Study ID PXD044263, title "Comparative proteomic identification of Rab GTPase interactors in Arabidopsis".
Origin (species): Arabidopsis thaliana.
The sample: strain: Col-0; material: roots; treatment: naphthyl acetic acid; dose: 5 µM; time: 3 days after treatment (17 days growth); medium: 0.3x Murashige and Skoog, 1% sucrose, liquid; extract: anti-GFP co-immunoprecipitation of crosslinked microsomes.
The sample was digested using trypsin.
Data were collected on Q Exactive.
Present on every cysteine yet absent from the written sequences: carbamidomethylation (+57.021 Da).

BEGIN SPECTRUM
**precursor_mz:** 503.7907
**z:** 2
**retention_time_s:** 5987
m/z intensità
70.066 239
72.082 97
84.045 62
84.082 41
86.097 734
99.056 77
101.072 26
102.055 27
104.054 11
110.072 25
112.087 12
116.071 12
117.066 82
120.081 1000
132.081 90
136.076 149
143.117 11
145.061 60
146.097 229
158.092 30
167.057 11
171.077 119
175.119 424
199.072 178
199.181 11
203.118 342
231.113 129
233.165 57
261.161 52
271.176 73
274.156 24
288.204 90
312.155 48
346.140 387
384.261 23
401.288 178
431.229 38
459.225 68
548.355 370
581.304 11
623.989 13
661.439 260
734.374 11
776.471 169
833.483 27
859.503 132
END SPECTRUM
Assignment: (+26)-FGDLFLLR 0.80
Assigned peaks:
immonium F 120.08
immonium L/I 86.10
y1 175.12
b3 346.14
y4 548.36
a2 203.12
y5 661.44
a1 146.10
y3 401.29
y6 776.47
b2 231.11
y2 288.20
y2-NH3 271.18
b4 459.23
int LF-CO 233.17
int LF 261.16
a4 431.23
y1-NH3 158.09
y7 833.48
y3-NH3 384.26
immonium R-NH3 112.09